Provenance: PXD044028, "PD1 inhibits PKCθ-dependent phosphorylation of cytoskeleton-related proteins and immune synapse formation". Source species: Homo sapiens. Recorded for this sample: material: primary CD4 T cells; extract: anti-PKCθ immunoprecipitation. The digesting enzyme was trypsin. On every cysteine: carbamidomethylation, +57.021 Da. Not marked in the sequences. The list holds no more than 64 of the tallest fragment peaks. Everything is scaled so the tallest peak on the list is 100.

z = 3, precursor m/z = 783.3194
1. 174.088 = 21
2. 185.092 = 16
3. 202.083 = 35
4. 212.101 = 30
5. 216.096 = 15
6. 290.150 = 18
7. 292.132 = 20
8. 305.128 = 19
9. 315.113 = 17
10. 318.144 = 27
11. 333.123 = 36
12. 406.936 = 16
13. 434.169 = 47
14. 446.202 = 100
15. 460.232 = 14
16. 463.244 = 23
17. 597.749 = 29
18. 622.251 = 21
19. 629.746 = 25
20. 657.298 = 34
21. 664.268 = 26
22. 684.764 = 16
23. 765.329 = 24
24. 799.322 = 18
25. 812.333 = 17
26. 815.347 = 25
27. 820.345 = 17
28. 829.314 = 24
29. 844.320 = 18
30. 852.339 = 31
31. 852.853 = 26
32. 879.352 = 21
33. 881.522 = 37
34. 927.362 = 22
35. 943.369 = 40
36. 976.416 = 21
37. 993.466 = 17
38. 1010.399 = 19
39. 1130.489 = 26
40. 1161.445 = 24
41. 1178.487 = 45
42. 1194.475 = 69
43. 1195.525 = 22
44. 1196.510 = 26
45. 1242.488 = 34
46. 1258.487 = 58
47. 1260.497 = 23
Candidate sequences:
1. NSMTPNPGYQPSMNTSDM[Oxidation]M[Oxidation]GR, fairly high, 85%
PTMs: oxidation on M18 and oxidation on M19
Molecular formula: C92H146N28O36S4
Precursor error: +1.1 ppm
Explained intensity: 49%
Bond coverage: 8 of 20
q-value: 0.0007
From protein: AT-rich interactive domain-containing protein 1A (ARID1A, O14497)
Position in protein: 1203-1223
Precursor neutral mass: 2346.936 Da
Stretches of unproven order: N1-S2, P5-N6, P7-Q10, S12-M13, T15-R21
Fragment annotation: 174.09 (a2); 202.08 (b2); 305.13 (a3); 315.11 (b3-18); 318.14 (int. PGY); 333.12 (b3); 434.17 (b4); 446.20 (int. PGYQ); 597.75 (y11-64^2); 629.75 (y11^2); 657.30 (int. PNPGYQ); 664.27 (y6-64); 684.76 (y12-18^2); 820.35 (y15-64^2); 829.31 (y7); 852.34 (y15^2); 943.37 (y8); 1010.40 (y9-64); 1161.45 (y10); 1258.49 (y11)